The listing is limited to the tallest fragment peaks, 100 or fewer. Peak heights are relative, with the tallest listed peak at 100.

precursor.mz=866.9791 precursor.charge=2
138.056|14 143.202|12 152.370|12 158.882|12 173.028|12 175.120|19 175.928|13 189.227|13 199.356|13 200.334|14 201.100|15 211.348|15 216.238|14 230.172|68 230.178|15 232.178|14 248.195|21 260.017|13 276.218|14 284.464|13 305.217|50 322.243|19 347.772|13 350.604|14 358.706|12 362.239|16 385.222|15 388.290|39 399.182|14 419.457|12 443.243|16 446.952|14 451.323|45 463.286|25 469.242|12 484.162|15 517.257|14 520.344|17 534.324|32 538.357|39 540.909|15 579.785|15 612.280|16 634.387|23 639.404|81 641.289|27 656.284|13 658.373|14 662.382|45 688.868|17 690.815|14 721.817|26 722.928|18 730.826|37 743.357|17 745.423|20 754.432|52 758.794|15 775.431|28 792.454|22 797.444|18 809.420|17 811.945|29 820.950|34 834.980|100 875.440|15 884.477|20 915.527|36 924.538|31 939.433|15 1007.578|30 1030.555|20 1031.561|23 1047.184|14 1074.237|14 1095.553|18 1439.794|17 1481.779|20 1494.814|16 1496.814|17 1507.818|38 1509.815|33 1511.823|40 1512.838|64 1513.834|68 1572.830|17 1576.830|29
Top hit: [TMTpro]-GTAQM[Oxidation]GIDTSK[TMTpro] (0.99)
PTMs: a TMTpro tag on the N-terminus, oxidation on M5 and a TMTpro tag on K11
Formula: C60[13C]14H127N15[15N]4O25S
Error: +6.6 ppm
Matched intensity: 34%
Source protein: Perilipin-4 (Plin4, O88492)
Taxon: Mus musculus
Peak annotations: cleaved tag = 305.217, b1 = 362.239, y1 = 451.323, b2 = 463.286, y2-H2O = 520.344, b3 = 534.324, y2 = 538.357, a4 = 634.387, y3 = 639.404, b4 = 662.382, b5-CH4SO = 745.423, y4 = 754.432, b5 = 809.420, precursor-CH4SO++ = 834.980, b7-CH4SO = 915.527, y6 = 924.538, y7-CH4SO = 1007.578, b8-CH4SO = 1030.555, b8-CH4SO iso1 = 1031.561

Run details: Sample source (organism): Mus musculus. The sample: run type: fraction series; material: cerebellum; fraction: 64. Digestion enzyme: trypsin. MS/MS on Orbitrap Exploris 480, fragmentation by HCD.